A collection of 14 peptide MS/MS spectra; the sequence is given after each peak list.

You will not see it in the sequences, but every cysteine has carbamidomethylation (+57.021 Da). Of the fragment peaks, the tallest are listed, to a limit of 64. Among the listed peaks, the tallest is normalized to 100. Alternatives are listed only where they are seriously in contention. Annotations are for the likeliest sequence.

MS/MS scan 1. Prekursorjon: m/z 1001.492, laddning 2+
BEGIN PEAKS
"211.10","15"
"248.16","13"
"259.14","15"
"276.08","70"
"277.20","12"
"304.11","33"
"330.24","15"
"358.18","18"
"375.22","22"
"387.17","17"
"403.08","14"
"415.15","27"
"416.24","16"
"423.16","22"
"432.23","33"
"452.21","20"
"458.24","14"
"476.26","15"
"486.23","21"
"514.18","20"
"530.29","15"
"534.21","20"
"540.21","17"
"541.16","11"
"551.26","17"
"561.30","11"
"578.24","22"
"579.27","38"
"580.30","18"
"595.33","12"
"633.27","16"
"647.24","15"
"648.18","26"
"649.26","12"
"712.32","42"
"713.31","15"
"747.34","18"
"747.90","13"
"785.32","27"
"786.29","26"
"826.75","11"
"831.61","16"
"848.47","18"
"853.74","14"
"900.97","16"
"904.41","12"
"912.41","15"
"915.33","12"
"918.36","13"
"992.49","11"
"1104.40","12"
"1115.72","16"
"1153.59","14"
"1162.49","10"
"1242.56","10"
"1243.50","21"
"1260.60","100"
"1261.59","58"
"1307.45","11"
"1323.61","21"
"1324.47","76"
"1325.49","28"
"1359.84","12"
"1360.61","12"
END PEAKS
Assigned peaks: 540.21: y4, 712.32: y6, 912.41: y8, 1324.47: y13, 304.11: b3, 432.23: b4, 579.27: b5, 375.22: y3-H2O, 415.15: b4-NH3, 561.30: b5-H2O, 276.08: a3, 551.26: a5, 747.34: a7, 992.49: precursor-H2O++, 580.30: b5 13C, 713.31: y6 13C, 1325.49: y13 13C
Hits:
1. GVFQFVPGNGSTVGDFM[+15.9949]VK | 90%
Share of listed intensity explained: 36%

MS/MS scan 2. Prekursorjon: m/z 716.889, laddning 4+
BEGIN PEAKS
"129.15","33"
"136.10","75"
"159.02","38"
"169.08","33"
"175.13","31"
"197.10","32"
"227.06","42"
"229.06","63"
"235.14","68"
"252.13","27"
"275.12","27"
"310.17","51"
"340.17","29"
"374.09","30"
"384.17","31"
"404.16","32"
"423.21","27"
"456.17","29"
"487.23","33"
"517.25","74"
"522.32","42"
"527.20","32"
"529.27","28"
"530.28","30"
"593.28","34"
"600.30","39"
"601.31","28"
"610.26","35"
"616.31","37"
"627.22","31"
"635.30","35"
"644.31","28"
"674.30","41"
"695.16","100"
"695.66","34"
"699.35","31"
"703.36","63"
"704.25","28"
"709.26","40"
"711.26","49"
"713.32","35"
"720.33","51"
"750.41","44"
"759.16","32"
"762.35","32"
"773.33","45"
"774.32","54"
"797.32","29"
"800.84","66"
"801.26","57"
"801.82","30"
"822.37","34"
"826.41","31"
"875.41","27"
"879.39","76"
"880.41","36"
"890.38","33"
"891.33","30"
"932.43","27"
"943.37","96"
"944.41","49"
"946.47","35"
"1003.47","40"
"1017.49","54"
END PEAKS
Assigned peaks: 527.20: y4, 674.30: y5, 773.33: y6, 943.37: y8, 529.27: y9++, 720.33: y13++, 340.17: b3, 487.23: b4, 600.30: b5, 875.41: b8, 1003.47: b9, 713.32: b13++, 797.32: b15++, 944.41: y8 13C
Hits:
1. LPEFLAM[+15.9949]GKPVILPATNIGLVM[+15.9949]ENHK | 99%
Share of listed intensity explained: 22%

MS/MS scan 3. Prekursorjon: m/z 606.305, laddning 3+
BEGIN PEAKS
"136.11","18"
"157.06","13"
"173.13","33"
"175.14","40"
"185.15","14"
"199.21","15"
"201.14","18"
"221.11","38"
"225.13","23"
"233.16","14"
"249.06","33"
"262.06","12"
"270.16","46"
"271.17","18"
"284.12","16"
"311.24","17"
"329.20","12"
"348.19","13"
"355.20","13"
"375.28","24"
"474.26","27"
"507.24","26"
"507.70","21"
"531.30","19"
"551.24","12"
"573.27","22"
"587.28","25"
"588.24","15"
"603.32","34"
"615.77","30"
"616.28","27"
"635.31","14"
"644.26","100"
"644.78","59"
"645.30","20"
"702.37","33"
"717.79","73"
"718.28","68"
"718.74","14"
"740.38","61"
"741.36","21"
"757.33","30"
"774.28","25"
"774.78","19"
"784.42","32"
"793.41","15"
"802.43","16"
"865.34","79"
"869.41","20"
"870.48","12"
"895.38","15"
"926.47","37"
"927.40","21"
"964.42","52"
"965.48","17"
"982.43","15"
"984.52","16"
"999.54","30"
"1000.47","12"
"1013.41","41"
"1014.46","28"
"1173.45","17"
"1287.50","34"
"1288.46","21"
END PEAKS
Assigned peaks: 175.14: y1, 375.28: y3, 474.26: y4, 603.32: y5, 740.38: y6, 869.41: y7, 926.47: y8, 1013.41: y9, 507.24: y9++, 1173.45: y10, 615.77: y11++, 1287.50: y12, 644.78: y12++, 717.79: y13++, 774.28: y14++, 573.27: y16+++, 157.06: b2, 270.16: b3, 635.31: y12-H2O++, 355.20: a4, 587.28: b6 or y10++, 741.36: y6 13C, 870.48: y7 13C, 927.40: y8 13C, 1014.46: y9 13C, 1288.46: y12 13C
Hits:
1. VGLLFGGCSGEHEVSIR | 99%
Share of listed intensity explained: 45%

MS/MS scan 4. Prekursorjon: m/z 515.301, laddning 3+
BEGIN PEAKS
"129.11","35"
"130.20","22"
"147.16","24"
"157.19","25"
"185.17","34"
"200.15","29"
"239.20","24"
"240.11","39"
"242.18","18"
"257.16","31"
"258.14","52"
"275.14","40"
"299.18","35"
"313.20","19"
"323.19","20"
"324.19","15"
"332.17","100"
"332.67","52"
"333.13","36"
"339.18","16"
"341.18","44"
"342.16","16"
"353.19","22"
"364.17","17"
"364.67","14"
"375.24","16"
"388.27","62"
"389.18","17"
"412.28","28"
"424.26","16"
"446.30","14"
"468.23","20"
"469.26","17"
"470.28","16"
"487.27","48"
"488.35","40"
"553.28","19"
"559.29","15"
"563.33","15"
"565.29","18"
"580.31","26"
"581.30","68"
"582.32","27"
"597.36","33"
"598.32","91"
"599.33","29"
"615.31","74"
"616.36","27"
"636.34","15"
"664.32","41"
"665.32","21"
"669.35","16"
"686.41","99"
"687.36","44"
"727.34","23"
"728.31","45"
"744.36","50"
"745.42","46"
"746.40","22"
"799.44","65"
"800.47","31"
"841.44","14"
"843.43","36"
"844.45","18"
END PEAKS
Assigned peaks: 147.16: y1, 275.14: y2, 388.27: y3, 487.27: y4, 615.31: y5, 686.41: y6, 799.44: y7, 257.16: b2, 598.32: b5, 597.36: y5-H2O, 669.35: y6-NH3, 239.20: b2-H2O, 240.11: b2-NH3, 339.18: b3-NH3, 468.23: b4-NH3, 580.31: b5-H2O, 727.34: b6-H2O, 364.17: b6-H2O++, 129.11: y1-H2O or b2++, 389.18: y3 13C, 599.33: b5 13C, 616.36: y5 13C, 687.36: y6 13C, 800.47: y7 13C
Hits:
1. QKVELM[+15.9949]LAQVLQK | 99%
Share of listed intensity explained: 44%

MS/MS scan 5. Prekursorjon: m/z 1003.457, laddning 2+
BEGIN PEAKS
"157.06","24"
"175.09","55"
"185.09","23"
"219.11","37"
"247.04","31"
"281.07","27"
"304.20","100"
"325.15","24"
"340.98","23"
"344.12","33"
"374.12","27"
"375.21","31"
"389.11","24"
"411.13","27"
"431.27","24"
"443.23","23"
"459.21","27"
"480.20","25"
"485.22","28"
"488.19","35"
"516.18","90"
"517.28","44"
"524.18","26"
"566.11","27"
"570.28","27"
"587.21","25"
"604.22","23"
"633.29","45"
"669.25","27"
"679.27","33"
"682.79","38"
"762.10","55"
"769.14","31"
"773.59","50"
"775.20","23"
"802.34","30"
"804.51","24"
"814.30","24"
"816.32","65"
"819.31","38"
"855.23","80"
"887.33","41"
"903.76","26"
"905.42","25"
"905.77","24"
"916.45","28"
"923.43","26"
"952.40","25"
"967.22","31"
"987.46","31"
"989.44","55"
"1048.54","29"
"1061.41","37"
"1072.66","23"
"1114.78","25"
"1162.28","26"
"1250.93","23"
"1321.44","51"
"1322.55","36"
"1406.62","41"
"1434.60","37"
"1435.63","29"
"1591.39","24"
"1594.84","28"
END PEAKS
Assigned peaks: 175.09: y1, 516.18: y4, 989.44: y8, 1321.44: y11, 1434.60: y12, 1594.84: y13, 185.09: b2, 281.07: b3-H2O, 157.06: a2 or y1-H2O, 1322.55: y11 13C, 1435.63: y12 13C
Hits:
1. SPNLCICGDFNIVPEDR | 90%
Share of listed intensity explained: 21%

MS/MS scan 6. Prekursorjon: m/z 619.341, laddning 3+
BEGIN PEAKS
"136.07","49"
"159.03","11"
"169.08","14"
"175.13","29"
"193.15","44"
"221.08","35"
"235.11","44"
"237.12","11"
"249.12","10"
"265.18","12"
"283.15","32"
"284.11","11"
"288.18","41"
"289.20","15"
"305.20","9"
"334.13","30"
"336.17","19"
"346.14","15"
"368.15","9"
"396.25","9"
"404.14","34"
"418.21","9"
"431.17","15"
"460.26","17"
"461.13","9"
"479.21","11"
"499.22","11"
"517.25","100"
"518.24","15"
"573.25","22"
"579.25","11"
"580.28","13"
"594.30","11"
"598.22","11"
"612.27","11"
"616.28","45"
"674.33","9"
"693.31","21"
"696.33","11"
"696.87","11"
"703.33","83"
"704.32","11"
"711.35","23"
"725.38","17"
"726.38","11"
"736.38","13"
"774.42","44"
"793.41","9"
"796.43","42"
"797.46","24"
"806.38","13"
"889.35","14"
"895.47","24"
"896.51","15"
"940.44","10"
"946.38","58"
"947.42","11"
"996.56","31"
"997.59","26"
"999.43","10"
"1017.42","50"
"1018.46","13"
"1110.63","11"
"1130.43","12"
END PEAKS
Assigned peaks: 305.20: y3, 418.21: y4, 725.38: y7, 796.43: y8, 895.47: y9, 996.56: y10, 499.22: y10++, 612.27: y12++, 696.33: y14++, 221.08: b2, 334.13: b3, 193.15: a2, 136.07: Imm-Y, 797.46: y8 13C, 896.51: y9 13C
Hits:
1. GYLMPANLTVAGHLLGTK | 99%
Share of listed intensity explained: 25%

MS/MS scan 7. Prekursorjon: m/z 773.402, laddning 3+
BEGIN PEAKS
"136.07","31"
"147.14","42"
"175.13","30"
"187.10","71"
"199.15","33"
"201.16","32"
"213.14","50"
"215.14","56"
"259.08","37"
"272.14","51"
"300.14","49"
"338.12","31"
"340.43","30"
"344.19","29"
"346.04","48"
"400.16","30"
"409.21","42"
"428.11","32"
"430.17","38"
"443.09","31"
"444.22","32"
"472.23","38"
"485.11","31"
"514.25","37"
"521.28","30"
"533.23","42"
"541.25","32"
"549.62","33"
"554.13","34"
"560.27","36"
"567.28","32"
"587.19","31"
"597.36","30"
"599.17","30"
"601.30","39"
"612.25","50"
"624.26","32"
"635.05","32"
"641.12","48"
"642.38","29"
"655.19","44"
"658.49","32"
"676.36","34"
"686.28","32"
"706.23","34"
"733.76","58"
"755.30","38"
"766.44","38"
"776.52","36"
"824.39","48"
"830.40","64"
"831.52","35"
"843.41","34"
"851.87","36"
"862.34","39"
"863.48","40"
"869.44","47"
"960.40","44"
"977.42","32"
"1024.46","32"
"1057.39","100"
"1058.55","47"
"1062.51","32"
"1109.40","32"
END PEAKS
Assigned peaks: 147.14: y1, 676.36: y6, 830.40: y8, 977.42: y9, 960.40: y18++, 215.14: b2, 187.10: a2, 658.49: b7 or y6-H2O, 831.52: y8 13C
Hits:
1. DVSPSATIAQEEIFGPVLAVM[+15.9949]K | 85%
2. something unlisted | 15%
Share of listed intensity explained: 16%

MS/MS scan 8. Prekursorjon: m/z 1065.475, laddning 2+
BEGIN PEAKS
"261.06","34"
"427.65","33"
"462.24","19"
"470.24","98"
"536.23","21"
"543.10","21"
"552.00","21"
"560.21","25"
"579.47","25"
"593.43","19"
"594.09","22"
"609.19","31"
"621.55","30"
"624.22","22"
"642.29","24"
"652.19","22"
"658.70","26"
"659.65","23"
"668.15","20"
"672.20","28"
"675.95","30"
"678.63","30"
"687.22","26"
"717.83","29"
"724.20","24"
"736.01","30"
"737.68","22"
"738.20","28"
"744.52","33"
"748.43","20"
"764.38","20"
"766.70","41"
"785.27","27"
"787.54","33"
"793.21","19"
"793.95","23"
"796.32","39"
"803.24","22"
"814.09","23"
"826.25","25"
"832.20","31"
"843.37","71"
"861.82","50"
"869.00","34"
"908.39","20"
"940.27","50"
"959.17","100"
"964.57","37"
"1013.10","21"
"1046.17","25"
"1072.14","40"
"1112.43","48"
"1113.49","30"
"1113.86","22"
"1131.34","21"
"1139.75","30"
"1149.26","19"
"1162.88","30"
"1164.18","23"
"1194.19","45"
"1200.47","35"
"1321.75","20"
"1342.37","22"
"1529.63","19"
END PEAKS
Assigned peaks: 470.24: y4, 672.20: y6, 787.54: y7, 1112.43: y10, 1342.37: y12, 843.37: y15++, 261.06: b2, 560.21: b5, 543.10: b5-NH3, 1113.49: y10 13C
Hits:
1. LM[+15.9949]ANNLDDDPNNDSDPVVR | 90%
Share of listed intensity explained: 21%

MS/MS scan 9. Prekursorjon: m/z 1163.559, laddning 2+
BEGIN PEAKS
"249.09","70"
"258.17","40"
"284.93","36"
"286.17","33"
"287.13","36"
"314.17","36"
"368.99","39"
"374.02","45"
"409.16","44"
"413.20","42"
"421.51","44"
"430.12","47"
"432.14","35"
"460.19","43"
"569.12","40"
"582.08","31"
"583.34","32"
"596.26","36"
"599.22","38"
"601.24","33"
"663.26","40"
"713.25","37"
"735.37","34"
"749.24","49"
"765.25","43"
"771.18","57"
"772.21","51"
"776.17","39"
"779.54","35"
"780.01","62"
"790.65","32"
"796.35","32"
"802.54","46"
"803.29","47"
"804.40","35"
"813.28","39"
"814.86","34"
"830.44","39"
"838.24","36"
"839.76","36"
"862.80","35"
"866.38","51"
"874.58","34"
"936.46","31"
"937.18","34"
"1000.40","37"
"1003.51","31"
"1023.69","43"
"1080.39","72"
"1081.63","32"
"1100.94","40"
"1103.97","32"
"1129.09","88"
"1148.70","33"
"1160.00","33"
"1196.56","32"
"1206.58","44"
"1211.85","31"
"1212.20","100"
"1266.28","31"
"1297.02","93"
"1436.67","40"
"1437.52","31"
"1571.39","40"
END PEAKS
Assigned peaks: 432.14: y3, 936.46: y8, 1080.39: y10, 1436.67: y13, 1000.40: b9-H2O, 258.17: a2, 1437.52: y13 13C
Hits:
1. WVVATFADQEVSGAAQAYEQR | 90%
Share of listed intensity explained: 11%

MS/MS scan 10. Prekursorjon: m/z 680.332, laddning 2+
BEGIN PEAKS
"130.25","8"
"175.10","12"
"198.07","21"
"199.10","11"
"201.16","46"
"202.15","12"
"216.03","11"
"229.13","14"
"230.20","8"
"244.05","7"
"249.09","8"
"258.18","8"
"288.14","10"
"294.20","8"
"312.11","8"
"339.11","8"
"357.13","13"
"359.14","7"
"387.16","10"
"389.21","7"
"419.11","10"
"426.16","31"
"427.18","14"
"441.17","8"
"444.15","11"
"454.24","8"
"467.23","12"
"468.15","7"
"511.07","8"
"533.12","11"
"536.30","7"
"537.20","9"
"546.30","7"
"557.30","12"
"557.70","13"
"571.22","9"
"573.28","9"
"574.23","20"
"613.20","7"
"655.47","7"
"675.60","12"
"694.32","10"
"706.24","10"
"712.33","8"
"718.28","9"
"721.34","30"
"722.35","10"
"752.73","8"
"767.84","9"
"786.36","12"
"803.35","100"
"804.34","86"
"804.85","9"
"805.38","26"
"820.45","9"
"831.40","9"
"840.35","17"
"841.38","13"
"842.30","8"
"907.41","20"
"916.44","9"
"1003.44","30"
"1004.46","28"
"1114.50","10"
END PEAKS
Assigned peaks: 175.10: y1, 288.14: y2, 546.30: y4, 706.24: y5, 803.35: y6, 916.44: y7, 1003.44: y8, 229.13: b2, 357.13: b3, 444.15: b4, 557.30: b5, 1114.50: y9-NH3, 339.11: b3-H2O, 426.16: b4-H2O, 201.16: a2, 786.36: y6-NH3 or a7
Hits:
1. DIQSLPCEELR | 99%
Share of listed intensity explained: 35%

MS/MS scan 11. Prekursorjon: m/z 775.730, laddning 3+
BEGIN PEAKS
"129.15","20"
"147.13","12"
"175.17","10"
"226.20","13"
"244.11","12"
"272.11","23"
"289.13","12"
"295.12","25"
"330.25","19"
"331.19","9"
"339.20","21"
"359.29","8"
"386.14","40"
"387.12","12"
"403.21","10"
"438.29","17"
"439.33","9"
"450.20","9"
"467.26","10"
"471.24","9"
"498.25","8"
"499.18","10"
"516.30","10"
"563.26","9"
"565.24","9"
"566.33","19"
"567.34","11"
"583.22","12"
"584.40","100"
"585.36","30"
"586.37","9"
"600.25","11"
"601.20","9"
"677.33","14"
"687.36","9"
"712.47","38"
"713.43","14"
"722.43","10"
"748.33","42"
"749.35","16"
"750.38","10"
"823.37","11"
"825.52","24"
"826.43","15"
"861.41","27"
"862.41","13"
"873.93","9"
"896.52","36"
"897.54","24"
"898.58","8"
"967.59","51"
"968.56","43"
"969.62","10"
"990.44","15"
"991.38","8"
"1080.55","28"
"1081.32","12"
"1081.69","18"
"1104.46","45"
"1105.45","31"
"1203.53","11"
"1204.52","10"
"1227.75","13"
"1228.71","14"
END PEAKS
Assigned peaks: 147.13: y1, 359.29: y3, 244.11: y4++, 584.40: y5, 712.47: y6, 825.52: y7, 896.52: y8, 967.59: y9, 1227.75: y11, 289.13: b2, 403.21: b3, 516.30: b4, 566.33: y5-H2O, 386.14: b3-NH3, 498.25: b4-H2O, 499.18: b4-NH3, 600.25: b5-NH3, 387.12: b3-NH3 13C, 585.36: y5 13C, 713.43: y6 13C, 826.43: y7 13C, 897.54: y8 13C
Hits:
1. QCNLTSCSM[+15.9949]FLAALKPQLVK | 99%
Share of listed intensity explained: 43%

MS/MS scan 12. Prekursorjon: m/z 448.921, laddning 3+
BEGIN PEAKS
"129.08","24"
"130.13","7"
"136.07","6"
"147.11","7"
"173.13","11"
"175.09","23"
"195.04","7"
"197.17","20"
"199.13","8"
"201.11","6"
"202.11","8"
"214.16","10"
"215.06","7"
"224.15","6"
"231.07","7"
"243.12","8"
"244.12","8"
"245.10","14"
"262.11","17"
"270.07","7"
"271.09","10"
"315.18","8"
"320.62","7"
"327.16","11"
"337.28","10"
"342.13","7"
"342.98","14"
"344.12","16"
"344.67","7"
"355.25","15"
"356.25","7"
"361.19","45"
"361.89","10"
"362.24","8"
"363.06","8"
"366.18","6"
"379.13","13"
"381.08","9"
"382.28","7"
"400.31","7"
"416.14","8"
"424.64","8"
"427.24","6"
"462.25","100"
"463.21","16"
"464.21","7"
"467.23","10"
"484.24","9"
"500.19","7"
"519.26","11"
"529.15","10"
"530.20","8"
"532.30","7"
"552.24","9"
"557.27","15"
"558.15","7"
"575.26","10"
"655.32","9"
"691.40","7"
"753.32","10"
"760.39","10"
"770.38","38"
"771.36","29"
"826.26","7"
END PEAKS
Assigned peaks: 175.09: y1, 262.11: y2, 361.19: y3, 462.25: y4, 575.26: y5, 552.24: y10++, 355.25: b3, 484.24: b4, 271.09: b5++, 655.32: b6, 770.38: b7, 244.12: y2-H2O, 245.10: y2-NH3, 344.12: y3-NH3, 557.27: y5-H2O, 224.15: b2-H2O, 467.23: b4-NH3, 214.16: a2, 327.16: a3, 463.21: y4 13C, 558.15: y5-H2O 13C
Hits:
1. KIIEGNDLTVSR | 99%
Share of listed intensity explained: 50%

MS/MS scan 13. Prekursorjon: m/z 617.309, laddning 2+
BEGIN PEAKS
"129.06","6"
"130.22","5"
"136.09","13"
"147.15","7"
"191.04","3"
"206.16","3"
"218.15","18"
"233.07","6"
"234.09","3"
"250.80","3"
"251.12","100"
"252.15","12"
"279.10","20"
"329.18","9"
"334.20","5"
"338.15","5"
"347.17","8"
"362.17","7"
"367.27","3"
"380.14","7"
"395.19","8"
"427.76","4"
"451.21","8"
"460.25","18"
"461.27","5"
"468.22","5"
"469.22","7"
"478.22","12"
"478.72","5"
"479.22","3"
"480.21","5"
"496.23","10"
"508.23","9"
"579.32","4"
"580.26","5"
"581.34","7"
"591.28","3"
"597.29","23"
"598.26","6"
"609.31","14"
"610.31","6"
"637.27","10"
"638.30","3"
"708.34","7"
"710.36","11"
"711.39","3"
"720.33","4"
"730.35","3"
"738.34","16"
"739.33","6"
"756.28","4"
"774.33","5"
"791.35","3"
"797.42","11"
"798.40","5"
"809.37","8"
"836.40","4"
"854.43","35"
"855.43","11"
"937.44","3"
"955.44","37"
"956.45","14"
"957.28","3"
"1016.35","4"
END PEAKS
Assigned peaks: 147.15: y1, 218.15: y2, 347.17: y3, 460.25: y4, 597.29: y5, 710.36: y6, 797.42: y7, 854.43: y8, 427.76: y8++, 955.44: y9, 478.22: y9++, 279.10: b2, 380.14: b3, 637.27: b6, 774.33: b7, 1016.35: b9, 129.06: y1-H2O, 329.18: y3-H2O, 579.32: y5-H2O, 580.26: y5-NH3, 836.40: y8-H2O, 937.44: y9-H2O, 362.17: b3-H2O, 756.28: b7-H2O, 251.12: a2, 496.23: a5, 136.09: Imm-Y, 461.27: y4 13C, 598.26: y5 13C, 638.30: b6 13C, 711.39: y6 13C, 798.40: y7 13C, 855.43: y8 13C, 956.45: y9 13C
Hits:
1. DYTGSLHLEAK | 99%
Share of listed intensity explained: 71%

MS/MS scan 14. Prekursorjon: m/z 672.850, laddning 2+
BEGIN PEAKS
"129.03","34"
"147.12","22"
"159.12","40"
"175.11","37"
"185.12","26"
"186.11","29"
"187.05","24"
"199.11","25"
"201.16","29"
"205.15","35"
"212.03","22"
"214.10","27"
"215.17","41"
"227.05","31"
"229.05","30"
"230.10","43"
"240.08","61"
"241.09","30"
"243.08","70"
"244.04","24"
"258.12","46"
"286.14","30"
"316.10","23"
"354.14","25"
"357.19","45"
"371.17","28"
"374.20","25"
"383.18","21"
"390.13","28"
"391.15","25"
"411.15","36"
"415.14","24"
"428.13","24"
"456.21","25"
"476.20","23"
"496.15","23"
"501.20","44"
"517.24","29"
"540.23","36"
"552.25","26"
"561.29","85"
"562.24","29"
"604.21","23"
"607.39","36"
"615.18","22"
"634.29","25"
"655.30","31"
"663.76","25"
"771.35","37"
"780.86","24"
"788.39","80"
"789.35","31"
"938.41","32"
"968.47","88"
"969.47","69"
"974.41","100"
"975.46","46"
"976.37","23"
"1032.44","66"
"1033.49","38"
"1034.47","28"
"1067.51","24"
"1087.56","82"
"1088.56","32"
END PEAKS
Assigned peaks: 175.11: y1, 391.15: y3, 561.29: y5, 788.39: y7, 974.41: y8, 1087.56: y9, 258.12: b2, 371.17: b3, 286.14: y2-H2O, 374.20: y3-NH3, 240.08: b2-H2O, 354.14: b3-NH3, 540.23: b4-NH3, 230.10: a2, 663.76: precursor-H2O++, 159.12: Imm-W, 562.24: y5 13C, 789.35: y7 13C, 975.46: y8 13C, 1088.56: y9 13C
Hits:
1. QEIWNLGISER | 99%
Share of listed intensity explained: 39%

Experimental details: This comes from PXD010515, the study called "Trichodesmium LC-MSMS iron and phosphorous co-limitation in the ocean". The sample derives from Trichodesmium erythraeum IMS101. Recorded for this sample: strain: IMS101. Proteins were proteolysed with trypsin. The measurements were made on Orbitrap Fusion. Fragment m/z values are accurate only to about 0.5.